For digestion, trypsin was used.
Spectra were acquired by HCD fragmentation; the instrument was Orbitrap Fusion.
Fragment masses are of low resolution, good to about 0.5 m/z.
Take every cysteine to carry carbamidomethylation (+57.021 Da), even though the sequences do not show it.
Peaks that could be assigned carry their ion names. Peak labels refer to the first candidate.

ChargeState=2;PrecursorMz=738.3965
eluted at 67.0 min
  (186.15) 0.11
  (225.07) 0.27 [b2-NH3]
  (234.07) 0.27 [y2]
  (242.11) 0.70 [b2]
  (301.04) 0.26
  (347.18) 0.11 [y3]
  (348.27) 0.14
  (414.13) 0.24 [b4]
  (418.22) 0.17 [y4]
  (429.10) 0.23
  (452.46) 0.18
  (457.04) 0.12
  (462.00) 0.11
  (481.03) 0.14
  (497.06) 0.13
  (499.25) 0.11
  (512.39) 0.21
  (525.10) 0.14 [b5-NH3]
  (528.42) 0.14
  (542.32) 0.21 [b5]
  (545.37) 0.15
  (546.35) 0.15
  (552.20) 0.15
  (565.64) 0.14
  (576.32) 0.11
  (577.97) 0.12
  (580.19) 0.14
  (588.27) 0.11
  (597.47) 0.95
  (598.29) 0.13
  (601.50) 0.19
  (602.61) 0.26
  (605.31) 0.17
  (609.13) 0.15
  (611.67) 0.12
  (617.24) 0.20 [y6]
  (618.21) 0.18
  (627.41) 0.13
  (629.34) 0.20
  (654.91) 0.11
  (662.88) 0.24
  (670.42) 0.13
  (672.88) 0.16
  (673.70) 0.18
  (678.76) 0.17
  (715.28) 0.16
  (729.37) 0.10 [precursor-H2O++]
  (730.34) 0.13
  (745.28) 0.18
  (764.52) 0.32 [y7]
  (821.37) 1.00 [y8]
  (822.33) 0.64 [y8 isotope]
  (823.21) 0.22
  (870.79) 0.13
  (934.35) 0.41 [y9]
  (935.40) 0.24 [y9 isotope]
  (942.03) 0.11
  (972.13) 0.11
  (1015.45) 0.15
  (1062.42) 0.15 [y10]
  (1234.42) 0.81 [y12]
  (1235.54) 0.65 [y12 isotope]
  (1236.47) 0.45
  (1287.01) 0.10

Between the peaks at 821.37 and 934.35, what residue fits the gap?
With a residue mass of 113.08, leucine or isoleucine (L/I) matches the gap of 112.98.

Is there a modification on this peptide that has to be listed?
None.

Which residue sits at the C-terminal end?
Residue: lysine (K).

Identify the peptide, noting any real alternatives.
  IQGDQIGFAQALSK: 99%

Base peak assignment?
The ion at m/z 821.37 is y8, corresponding to the last 8 residues (GFAQALSK), charge 1+.